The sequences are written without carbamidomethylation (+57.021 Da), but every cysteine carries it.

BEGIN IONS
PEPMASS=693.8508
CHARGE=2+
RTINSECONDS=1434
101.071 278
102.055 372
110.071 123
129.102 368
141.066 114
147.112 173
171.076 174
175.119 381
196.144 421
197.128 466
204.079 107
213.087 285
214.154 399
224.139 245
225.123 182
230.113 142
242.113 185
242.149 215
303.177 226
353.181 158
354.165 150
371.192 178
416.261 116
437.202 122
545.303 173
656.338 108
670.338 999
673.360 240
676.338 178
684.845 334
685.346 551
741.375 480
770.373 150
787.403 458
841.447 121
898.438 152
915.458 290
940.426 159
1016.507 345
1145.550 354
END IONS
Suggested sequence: QLETQNQELQR (confidence 0.99)
Formula: C56H95N19O22
Precursor error: -2.1 ppm
Explained intensity: 58%
Bonds covered: 9 of 10
Species: Sparus aurata
Precursor neutral mass: 1385.687 Da
Order not fixed by the main ion series: Q1-L2
Interpreted peaks: 175.119 -> y1; 303.177 -> y2; 416.261 -> y3; 545.303 -> y4; 673.360 -> y5; 787.403 -> y6; 915.458 -> y7; 1016.507 -> y8; 1145.550 -> y9; 242.149 -> b2; 371.192 -> b3; 656.338 -> y5-17; 770.373 -> y6-17; 898.438 -> y7-17; 224.139 -> b2-18; 225.123 -> b2-17; 353.181 -> b3-18; 354.165 -> b3-17; 101.071 -> a1; 214.154 -> a2; 684.845 -> precursor-18^2+; 230.113 -> internal-TQ; 102.055 -> imm E; 685.346 -> precursor-18^2+ isotope

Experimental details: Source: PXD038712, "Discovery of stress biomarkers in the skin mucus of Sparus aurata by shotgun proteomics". The biological material was derived from Sparus aurata. The sample: material: skin mucus; treatment: hypoxia. Digestion: trypsin. Data were collected on Q Exactive.